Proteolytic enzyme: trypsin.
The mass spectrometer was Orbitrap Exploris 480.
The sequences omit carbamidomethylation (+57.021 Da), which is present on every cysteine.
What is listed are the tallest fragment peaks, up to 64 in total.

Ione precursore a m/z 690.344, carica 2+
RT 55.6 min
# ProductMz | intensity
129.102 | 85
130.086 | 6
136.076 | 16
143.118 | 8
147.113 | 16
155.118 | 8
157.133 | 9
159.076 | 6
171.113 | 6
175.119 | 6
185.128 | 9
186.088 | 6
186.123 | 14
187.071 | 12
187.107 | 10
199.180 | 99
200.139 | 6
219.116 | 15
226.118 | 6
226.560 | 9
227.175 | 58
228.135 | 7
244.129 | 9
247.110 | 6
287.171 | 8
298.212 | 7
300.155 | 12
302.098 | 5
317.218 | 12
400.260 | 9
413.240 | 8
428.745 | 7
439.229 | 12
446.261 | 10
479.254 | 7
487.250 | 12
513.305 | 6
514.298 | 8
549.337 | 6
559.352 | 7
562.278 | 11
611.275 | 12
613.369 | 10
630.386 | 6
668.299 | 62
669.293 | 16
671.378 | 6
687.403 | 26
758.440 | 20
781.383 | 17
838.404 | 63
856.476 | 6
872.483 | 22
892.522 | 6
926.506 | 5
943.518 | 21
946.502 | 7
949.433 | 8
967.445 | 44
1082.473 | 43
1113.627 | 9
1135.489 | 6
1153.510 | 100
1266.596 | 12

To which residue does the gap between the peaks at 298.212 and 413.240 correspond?
The gap equals 115.028 and corresponds to aspartate (D), which has a residue mass of 115.027.

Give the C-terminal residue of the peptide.
The residue is tyrosine (Y).

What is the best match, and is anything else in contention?
LLADEGLGGDRTY
Match probability: 99%

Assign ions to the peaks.
immonium Y (136.08) | internal GL-CO (143.12) | internal LA-CO (157.13) | internal AD-CO (159.08) | internal GL (171.11) | internal LA (185.13) | internal AD (187.07) | a2 (199.18) | b2 (227.18) | internal GLG (228.14) | b3 (298.21) | internal LAD (300.16) | internal DEG (302.10) | b4 (413.24) | y3 (439.23) | y5 (611.28) | y6 (668.30) | y7 (781.38) | y8 (838.40) | y9-H2O (949.43) | y9 (967.45) | y10 (1082.47) | y11 (1153.51) | y12 (1266.60)

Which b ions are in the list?
b2, b3 and b4.

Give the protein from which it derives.
CRISPR system Cms protein Csm4 (Ferpe_1551, H9UDM5), residues 196 to 208.